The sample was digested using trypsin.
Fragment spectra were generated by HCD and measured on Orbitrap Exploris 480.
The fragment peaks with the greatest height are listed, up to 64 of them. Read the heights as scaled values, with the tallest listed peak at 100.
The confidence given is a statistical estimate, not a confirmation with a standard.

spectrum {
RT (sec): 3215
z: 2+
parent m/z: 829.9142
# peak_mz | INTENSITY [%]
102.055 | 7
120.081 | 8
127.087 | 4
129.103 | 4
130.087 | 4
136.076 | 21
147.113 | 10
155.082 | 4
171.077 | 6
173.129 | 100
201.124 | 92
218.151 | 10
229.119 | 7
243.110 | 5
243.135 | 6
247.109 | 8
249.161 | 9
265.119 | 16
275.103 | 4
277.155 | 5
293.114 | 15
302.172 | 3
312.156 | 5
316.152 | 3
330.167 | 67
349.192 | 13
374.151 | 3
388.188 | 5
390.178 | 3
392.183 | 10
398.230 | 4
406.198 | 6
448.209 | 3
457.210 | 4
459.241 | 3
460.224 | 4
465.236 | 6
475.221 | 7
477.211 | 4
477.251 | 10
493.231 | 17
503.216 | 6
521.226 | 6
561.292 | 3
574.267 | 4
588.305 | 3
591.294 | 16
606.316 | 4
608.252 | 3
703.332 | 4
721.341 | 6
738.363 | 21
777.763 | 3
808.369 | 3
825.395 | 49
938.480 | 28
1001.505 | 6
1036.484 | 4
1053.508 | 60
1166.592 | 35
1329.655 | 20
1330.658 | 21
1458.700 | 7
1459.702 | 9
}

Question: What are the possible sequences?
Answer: SLEYLDLSFNQMAK
Conf.: very strong
Also possible: none

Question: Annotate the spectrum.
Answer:
mz,ion
102.055,imm. E
120.081,imm. F
129.103,y1-H2O
130.087,y1-NH3
136.076,imm. Y
147.113,y1
173.129,a2
201.124,b2
218.151,y2
229.119,internal LD
243.110,internal NQ
243.135,internal LE
249.161,internal YL-CO
265.119,internal EY-CO
275.103,internal EY-H2O
277.155,internal YL
293.114,internal EY
302.172,a3
312.156,b3-H2O
316.152,internal DLS
330.167,b3
349.192,y3
374.151,internal NQM
388.188,internal LEY-H2O
390.178,internal FNQ
392.183,internal YLD
406.198,internal LEY
459.241,y4-H2O
460.224,y4-NH3
465.236,a4
475.221,b4-H2O
477.211,internal SFNQ
477.251,y4
493.231,b4
521.226,internal EYLD
574.267,y5-NH3
588.305,b5-H2O
591.294,y5
606.316,b5
703.332,b6-H2O
721.341,b6
738.363,y6
808.369,y7-NH3
825.395,y7
938.480,y8
1036.484,y9-NH3
1053.508,y9
1166.592,y10
1329.655,y11
1330.658,y11 M+1
1458.700,y12
1459.702,y12 M+1

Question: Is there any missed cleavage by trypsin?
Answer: No.

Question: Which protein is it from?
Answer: Lumican (LUM, A0A8C8WNA7, Panthera leo), residues 186 to 199.

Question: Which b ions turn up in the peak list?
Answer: b2, b3, b4, b5 and b6.